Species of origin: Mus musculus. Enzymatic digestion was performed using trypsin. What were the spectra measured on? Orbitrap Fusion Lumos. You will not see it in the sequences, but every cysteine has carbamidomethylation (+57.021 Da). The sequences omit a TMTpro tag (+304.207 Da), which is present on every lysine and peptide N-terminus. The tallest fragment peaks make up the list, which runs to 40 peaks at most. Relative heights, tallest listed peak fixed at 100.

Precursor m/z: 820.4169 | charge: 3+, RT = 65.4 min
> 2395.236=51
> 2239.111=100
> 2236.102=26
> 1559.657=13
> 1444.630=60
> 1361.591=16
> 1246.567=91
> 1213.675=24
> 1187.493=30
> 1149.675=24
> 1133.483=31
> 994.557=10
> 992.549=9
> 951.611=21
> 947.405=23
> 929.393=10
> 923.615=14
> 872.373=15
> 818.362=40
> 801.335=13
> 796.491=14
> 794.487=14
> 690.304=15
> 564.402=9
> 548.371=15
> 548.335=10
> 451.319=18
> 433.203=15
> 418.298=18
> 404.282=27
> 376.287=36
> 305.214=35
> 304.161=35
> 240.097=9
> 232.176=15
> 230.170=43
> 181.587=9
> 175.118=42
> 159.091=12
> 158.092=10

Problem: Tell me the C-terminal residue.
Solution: Arginine (R).

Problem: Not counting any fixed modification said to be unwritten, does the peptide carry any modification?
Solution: Yes. To be listed: oxidation on M4.

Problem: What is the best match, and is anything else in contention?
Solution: VKDM(+15.99)DLWEQQEEER
Reliability: secure
Other candidates: none in contention

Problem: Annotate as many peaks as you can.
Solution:
1246.567: y9
1444.630: y11-CH4SO
175.118: y1
818.362: y6
376.287: a1
304.161: y2
305.214: cleaved tag
1133.483: y8
404.282: b1
1213.675: b5
1149.675: b5-CH4SO
947.405: y7
951.611: b3
1361.591: y10
690.304: y5
433.203: y3
923.615: a3
801.335: y6-NH3
1559.657: y12-CH4SO
159.091: imm. W
548.335: int. KD
158.092: y1-NH3
929.393: y7-H2O

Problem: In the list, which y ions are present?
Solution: y1, y2, y3, y5, y6, y7, y8, y9 and y10.

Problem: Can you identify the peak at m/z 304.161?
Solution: m/z 304.161 represents y2, namely the last 2 residues (ER), charge 1+.